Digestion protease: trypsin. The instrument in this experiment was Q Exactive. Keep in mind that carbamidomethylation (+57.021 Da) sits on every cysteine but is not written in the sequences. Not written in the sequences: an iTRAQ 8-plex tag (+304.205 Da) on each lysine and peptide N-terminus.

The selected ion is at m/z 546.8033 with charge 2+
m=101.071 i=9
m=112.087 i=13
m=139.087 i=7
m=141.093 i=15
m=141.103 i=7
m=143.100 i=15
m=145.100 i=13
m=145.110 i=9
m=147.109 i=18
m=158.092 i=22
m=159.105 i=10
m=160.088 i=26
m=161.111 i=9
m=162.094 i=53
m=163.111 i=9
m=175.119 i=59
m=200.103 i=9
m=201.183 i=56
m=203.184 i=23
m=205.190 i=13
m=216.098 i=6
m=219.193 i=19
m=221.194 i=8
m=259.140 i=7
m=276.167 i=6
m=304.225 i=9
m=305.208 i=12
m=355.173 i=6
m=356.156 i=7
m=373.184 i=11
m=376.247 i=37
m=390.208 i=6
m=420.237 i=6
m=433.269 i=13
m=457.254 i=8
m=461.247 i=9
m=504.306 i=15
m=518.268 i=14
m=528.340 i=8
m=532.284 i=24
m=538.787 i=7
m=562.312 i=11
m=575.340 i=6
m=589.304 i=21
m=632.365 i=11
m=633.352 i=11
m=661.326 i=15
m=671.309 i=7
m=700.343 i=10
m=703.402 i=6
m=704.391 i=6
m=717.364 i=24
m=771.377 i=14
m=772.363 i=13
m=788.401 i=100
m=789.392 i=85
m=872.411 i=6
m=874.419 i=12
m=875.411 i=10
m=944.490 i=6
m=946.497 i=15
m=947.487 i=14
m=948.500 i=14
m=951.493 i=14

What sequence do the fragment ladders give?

The precursor's neutral mass is 1091.592 Da, given m/z 546.8033 and charge 2+.

y series, C-terminal end first, starting from the mass of water plus a proton (19.018):
y1 175.119: +156.101 = R
y2 276.167: +101.048 = T
y3 390.208: +114.041 = N
y4 461.247: +71.039 = A
y5 518.268: +57.021 = G
y6 589.304: +71.036 = A
y7 717.364: +128.060 = Q
From the end of the y ladder to the whole peptide (MH+): 375.24 = A with the terminal +304.21

In the b series, reading runs from the N-terminus and begins at a proton (1.007):
b1 376.247: +375.240 = A with the terminal +304.21
b2 504.306: +128.059 = Q
b3 575.340: +71.034 = A
b4 632.365: +57.025 = G
b5 703.402: +71.037 = A
The last b ion falls 371.19 short of MH+ minus water, which corresponds to unidentified residues

The peptide in the match is AQAGANTR, at 1091.599 Da by calculation.

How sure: 0.99
Annotation: 175.119 [y1] | 376.247 [b1] | 717.364 [y7] | 158.092 [y1-NH3] | 589.304 [y6] | 504.306 [b2] | 518.268 [y5] | 112.087 [imm. R-NH3] | 373.184 [y3-NH3] | 632.365 [b4] | 700.343 [y7-NH3] | 200.103 [int. AGA] | 461.247 [y4] | 101.071 [imm. Q] | 259.140 [y2-NH3] | 390.208 [y3] | 703.402 [b5] | 276.167 [y2] | 575.340 [b3]